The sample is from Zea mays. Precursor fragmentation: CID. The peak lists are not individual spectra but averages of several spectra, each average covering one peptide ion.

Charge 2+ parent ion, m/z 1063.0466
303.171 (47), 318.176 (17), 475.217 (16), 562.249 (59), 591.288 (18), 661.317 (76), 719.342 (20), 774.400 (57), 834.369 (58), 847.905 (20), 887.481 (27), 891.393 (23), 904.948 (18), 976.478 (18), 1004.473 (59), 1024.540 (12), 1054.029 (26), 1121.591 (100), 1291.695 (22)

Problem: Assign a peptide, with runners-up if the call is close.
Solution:
1. FGLLC[+57.0215]GADGLPHLIVSGDQR	0.99

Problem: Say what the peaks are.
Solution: 1121.591 y10; 661.317 y6; 562.249 y5; 1004.473 b10; 834.369 b8; 774.400 y7; 303.171 y2; 887.481 y8; 1054.029 prec-H2O++; 891.393 b9; 1291.695 y12; 847.905 y16++; 719.342 b7; 976.478 a10; 591.288 b5; 318.176 b3; 475.217 y4; 1024.540 y9

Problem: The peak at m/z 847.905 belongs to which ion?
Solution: The peak at m/z 847.905 is the ion y16++, which here means the last 16 residues (CGADGLPHLIVSGDQR), charge 2+.